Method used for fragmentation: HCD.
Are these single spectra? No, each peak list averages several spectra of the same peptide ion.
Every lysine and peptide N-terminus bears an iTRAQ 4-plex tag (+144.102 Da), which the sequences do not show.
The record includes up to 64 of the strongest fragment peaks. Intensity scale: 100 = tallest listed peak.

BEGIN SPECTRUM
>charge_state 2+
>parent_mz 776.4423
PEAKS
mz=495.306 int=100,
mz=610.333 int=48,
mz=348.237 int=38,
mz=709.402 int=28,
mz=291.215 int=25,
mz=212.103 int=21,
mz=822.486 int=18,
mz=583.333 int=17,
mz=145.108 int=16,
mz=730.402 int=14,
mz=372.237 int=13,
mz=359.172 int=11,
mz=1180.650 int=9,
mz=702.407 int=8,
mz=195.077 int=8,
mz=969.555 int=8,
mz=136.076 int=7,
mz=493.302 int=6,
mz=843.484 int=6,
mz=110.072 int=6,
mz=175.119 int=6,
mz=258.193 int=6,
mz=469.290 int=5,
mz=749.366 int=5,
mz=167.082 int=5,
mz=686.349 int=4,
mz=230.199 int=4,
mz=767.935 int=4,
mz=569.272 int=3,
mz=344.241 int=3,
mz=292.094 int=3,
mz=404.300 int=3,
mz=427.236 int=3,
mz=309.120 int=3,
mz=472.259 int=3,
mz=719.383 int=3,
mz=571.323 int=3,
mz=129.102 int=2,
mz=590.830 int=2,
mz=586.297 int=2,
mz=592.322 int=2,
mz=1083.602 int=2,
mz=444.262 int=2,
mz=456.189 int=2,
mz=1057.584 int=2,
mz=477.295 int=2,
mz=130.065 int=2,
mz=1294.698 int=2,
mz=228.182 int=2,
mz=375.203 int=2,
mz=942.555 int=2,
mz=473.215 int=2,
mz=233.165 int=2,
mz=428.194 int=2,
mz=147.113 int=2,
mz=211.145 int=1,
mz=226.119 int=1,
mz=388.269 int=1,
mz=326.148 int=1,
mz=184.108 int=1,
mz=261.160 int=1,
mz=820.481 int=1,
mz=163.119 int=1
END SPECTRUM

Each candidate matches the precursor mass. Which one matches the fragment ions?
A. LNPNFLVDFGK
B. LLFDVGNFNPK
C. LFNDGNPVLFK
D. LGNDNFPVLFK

Answer: A, LNPNFLVDFGK.

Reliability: 99%
Fragment annotation: 145.108 is tag ion, 184.108 is internal NP-CO, 212.103 is internal NP, 230.199 is a1, 233.165 is internal FL-CO, 258.193 is b1, 261.160 is internal FL, 291.215 is y1, 326.148 is internal NPN, 344.241 is a2, 348.237 is y2, 359.172 is internal PNF, 372.237 is b2, 375.203 is internal NFL, 469.290 is b3, 472.259 is internal PNFL, 473.215 is internal NPNF, 477.295 is y3-H2O, 495.306 is y3, 571.323 is internal PNFLV, 583.333 is b4, 590.830 is y9^2, 592.322 is y4-H2O, 610.333 is y4, 686.349 is internal PNFLVD, 702.407 is a5, 709.402 is y5, 730.402 is b5, 767.935 is p-NH3^2, 822.486 is y6, 843.484 is b6, 942.555 is b7, 969.555 is y7, 1057.584 is b8, 1083.602 is y8, 1180.650 is y9, 1294.698 is y10